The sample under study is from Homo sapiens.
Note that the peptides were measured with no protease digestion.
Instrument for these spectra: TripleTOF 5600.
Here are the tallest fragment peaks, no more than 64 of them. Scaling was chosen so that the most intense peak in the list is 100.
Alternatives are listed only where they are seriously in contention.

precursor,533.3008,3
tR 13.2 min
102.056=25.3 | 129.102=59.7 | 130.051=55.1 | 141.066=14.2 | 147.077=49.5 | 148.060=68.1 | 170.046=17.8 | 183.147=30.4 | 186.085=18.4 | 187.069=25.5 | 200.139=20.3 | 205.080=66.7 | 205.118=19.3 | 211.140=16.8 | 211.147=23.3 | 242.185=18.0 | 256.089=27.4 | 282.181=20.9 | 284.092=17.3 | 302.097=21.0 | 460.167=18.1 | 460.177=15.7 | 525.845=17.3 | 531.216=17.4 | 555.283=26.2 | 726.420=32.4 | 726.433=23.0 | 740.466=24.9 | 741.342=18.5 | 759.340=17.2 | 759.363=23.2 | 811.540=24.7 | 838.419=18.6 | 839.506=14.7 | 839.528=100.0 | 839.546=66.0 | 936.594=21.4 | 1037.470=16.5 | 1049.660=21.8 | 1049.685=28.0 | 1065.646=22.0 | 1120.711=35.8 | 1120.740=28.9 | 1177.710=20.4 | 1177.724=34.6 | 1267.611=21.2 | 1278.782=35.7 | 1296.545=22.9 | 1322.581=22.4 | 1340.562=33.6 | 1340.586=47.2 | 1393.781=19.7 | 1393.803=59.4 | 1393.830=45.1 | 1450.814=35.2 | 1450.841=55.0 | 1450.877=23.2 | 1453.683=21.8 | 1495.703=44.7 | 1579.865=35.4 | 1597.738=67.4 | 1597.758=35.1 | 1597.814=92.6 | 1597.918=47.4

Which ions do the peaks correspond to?
148.060 y1; 205.080 y2; 759.363 y8; 242.185 b2; 740.466 b7; 839.528 b8; 936.594 b9; 1049.660 b10; 1120.711 b11; 1177.724 b12; 1278.782 b13; 1393.803 b14; 1450.814 b15; 130.051 y1-H2O; 187.069 y2-H2O; 302.097 y3-H2O; 460.167 y5-H2O; 741.342 y8-H2O; 811.540 a8; 282.181 PLA internal; 102.056 E immonium

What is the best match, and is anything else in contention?
- IKVDKGVVPLAGTDGE (near certain)

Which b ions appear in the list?
b2, b7, b8, b9, b10, b11, b12, b13, b14 and b15.

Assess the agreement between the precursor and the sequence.
m/z calculated: 533.2980. Resulting error: +5.2 ppm.